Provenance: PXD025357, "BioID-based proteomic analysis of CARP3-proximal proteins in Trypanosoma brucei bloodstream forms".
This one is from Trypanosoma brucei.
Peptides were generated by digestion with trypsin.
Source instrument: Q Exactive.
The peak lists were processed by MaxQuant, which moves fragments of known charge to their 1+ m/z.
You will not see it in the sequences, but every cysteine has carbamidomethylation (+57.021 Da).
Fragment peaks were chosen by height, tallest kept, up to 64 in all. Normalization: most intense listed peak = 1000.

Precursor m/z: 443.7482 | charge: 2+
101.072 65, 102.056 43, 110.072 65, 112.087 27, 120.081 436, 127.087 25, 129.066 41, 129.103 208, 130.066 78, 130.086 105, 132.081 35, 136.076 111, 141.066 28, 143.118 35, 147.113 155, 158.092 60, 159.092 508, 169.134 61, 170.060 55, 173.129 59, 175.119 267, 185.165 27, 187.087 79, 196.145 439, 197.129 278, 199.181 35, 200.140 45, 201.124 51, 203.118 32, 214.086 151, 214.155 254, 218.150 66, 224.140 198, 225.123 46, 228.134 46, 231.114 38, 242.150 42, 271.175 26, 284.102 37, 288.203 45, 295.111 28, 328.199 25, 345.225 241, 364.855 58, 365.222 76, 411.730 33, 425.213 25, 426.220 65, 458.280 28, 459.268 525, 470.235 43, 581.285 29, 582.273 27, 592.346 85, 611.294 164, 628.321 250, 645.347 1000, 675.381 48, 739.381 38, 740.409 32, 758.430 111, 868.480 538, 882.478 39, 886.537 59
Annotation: 101.072 a1, 112.087 imm R-NH3, 158.092 y1-NH3, 159.092 imm W, 175.119 y1, 214.155 a2, 224.140 b2-H2O, 225.123 b2-NH3, 242.150 b2, 271.175 y2-NH3, 288.203 y2, 328.199 y3-NH3, 345.225 y3, 459.268 y4, 581.285 b5-H2O, 582.273 b5-NH3, 628.321 y5-NH3, 645.347 y5, 758.430 y6
Candidate sequences:
#1 QLWNGLR [confident]
Elemental formula: C40H63N13O10; Monoisotopic mass: 885.4821 Da; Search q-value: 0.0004; Protein's organism: Trypanosoma brucei